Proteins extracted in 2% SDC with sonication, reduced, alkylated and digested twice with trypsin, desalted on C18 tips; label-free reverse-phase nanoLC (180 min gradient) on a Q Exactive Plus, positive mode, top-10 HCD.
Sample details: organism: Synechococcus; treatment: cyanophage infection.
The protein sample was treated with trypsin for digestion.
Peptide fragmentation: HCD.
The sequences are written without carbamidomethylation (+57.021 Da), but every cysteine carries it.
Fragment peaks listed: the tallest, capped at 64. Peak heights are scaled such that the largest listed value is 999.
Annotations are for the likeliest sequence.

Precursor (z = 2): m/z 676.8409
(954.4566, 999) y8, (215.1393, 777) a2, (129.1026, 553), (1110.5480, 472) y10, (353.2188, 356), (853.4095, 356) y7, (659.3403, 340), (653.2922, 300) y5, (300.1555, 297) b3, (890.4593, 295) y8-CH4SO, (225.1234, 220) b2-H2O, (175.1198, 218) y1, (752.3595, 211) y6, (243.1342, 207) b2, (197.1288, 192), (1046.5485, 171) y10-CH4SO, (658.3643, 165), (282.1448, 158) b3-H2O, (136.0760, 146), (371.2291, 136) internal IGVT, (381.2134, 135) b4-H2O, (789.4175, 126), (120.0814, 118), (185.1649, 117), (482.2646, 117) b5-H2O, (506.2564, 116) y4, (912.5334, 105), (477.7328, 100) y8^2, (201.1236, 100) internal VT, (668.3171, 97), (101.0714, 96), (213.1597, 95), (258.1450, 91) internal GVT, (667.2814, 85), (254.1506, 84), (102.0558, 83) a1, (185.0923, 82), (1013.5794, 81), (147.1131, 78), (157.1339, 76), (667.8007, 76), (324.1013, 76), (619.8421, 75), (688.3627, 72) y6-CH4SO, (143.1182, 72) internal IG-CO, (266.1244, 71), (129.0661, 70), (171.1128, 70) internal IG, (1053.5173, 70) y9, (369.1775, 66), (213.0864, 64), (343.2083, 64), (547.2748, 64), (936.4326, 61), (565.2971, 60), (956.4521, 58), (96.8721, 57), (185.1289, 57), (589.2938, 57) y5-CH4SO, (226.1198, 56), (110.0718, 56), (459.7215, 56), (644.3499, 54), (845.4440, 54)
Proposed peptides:
1. EIGVTTVM(+15.99)TTER: 0.99
PTMs: oxidation on M8
Bond coverage: 8 of 11
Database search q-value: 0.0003
Precursor neutral mass: 1351.667 Da